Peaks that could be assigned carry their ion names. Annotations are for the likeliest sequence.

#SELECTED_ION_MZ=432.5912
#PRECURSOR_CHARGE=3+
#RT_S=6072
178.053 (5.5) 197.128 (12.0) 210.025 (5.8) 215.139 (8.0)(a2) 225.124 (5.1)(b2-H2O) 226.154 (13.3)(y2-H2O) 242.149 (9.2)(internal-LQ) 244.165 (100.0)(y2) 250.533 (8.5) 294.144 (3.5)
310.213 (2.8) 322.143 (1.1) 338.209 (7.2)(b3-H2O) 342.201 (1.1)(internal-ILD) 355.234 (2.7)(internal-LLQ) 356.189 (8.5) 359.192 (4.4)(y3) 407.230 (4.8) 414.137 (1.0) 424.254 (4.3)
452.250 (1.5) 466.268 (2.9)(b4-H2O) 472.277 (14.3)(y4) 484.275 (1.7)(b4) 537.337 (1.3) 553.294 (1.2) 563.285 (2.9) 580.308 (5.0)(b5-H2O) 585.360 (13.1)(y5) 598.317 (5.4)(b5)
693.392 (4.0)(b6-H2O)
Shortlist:
1. ELLQNLILDPK | firm, 99%
PTMs: none
Chemical formula: C59H102N14O18
Intensity explained: 75%
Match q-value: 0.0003
Observed mass: 1294.752 Da
Residues whose order the peaks leave open: E1-Q4, P10-K11

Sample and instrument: The sample was sourced from Salmo salar. Sample conditions: material: blood plasma. Proteolysis was carried out with trypsin. Mass spectrometer used: Q Exactive.